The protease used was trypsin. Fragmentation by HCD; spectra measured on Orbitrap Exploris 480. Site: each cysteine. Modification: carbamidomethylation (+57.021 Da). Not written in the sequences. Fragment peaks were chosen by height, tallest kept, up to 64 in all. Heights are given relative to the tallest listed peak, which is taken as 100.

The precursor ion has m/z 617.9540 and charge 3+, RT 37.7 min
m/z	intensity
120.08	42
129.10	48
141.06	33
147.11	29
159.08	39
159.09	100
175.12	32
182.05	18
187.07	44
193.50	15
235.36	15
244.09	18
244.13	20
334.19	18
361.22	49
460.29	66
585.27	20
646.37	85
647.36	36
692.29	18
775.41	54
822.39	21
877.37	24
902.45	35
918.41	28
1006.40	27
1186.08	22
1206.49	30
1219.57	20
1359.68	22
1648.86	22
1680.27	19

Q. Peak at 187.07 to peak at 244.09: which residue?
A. A difference of 57.02 is observed; it matches glycine (G), residue mass 57.02.

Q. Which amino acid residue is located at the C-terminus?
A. R (arginine).

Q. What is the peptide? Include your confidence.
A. GEGFDKGADEAEWVVSR (99%)

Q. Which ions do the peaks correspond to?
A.
- y1, 175.12
- y3, 361.22
- y4, 460.29
- y5, 646.37
- y6, 775.41
- b2, 187.07
- b3, 244.09
- b9, 877.37
- b10, 1006.40
- b12, 1206.49
- a2, 159.08
- immonium F, 120.08
- immonium W, 159.09

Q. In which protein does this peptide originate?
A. Receptor-mediated endocytosis 1 isoform II (Q7KFZ3), residues 716 to 732 (other genes whose proteins hold it: 1).